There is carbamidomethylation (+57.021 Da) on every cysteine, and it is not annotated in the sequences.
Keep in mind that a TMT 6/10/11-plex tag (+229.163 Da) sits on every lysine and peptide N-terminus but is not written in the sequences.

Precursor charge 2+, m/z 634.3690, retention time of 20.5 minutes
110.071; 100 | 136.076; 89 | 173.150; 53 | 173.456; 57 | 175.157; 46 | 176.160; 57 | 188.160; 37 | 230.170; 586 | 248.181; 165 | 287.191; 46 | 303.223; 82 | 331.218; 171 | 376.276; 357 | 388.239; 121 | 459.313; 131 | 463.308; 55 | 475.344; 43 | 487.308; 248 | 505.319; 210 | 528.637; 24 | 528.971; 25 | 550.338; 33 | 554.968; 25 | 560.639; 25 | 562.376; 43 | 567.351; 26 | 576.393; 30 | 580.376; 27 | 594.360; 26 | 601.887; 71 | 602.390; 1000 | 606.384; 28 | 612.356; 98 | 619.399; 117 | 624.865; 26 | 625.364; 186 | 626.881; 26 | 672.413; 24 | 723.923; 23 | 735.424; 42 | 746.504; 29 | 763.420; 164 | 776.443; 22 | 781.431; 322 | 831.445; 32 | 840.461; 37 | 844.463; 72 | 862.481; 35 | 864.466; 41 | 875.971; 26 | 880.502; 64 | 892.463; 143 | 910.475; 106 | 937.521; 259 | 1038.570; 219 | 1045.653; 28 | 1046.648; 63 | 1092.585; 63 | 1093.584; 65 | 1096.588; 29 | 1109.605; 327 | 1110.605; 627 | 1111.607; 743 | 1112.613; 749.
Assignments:
mz,ion
230.17,cleaved tag
303.22,a_1
331.22,b_1
376.28,y_1
388.24,b_2
459.31,a_3
487.31,b_3
505.32,y_2
625.36,precursor-H2O++
735.42,a_5
763.42,b_5
781.43,y_4
862.48,y_5-H2O
864.47,a_6
880.50,y_5
892.46,b_6
937.52,y_6
Leading candidate: TGVFEEK
Match confidence: 95%
Other candidates: none
Chemical formula: C52[13C]8H96N10[15N]2O17; Calculated mass: 1266.7225 Da; Error: +0.7 ppm; Cleavages seen: 5 of 6; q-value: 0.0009; Protein match: Calmegin (CLGN, O14967); Location: 202-208; Stretches of unproven order: F4-E5

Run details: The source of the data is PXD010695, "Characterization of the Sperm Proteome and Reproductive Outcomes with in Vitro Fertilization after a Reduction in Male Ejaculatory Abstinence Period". Taxonomy: Homo sapiens. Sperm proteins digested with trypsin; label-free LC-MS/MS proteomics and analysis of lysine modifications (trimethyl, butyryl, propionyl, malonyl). The sample: material: sperm from semen; clinical group: normal. For digestion, trypsin was used. Acquired on Orbitrap Fusion with HCD.